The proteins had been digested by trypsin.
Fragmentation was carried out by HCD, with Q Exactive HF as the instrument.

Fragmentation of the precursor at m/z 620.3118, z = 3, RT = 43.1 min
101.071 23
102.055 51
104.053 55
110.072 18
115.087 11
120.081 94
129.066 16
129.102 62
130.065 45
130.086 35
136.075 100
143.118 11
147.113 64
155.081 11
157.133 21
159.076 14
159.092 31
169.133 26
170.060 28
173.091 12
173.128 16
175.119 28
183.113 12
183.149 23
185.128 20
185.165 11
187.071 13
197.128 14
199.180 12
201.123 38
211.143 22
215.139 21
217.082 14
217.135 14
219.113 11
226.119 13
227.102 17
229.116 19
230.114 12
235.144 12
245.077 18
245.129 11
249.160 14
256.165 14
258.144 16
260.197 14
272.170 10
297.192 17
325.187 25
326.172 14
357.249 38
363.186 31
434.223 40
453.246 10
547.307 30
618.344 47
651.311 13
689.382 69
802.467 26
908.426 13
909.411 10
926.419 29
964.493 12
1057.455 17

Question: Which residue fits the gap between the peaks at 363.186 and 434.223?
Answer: A gap of 71.037 fits alanine (A), residue mass 71.037.

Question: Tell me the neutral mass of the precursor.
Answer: Evaluating 3 × (m/z − 1.00728) gives 1857.914 Da.

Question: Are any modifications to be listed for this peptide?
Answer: None to report.

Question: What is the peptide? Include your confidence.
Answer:
1. AGPVQTQDEMLAAIASEK - confident, 99%

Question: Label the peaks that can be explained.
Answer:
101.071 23 a2
102.055 51 imm E
104.053 55 imm M
110.072 18 ?
115.087 11 ?
120.081 94 ?
129.066 16 b2
129.102 62 y1-H2O
130.065 45 ?
130.086 35 y1-NH3
136.075 100 ?
143.118 11 ?
147.113 64 y1
155.081 11 ?
157.133 21 ?
159.076 14 ?
159.092 31 ?
169.133 26 ?
170.060 28 ?
173.091 12 y3-H2O^2
173.128 16 ?
175.119 28 ?
183.113 12 ?
183.149 23 ?
185.128 20 ?
185.165 11 ?
187.071 13 ?
197.128 14 ?
199.180 12 ?
201.123 38 ?
211.143 22 ?
215.139 21 ?
217.082 14 ?
217.135 14 ?
219.113 11 ?
226.119 13 b3
227.102 17 ?
229.116 19 ?
230.114 12 ?
235.144 12 ?
245.077 18 ?
245.129 11 ?
249.160 14 ?
256.165 14 internal LAA
258.144 16 y2-H2O
260.197 14 ?
272.170 10 ?
297.192 17 a4
325.187 25 b4
326.172 14 ?
357.249 38 ?
363.186 31 y3
434.223 40 y4
453.246 10 b5
547.307 30 y5
618.344 47 y6
651.311 13 ?
689.382 69 y7
802.467 26 y8
908.426 13 ?
909.411 10 ?
926.419 29 b9
964.493 12 ?
1057.455 17 b10

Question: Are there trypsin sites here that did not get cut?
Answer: No.

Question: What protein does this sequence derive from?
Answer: PDZ domain-containing protein (PCOR1329_LOCUS39510, A0ABN9TIS0, Prorocentrum cordatum), residues 230 to 247.

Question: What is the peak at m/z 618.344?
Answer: The peak at m/z 618.344 is assigned to y6, which represents the last 6 residues (AIASEK), charge 1+.

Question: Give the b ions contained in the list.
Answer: b2, b3, b4, b5, b9 and b10.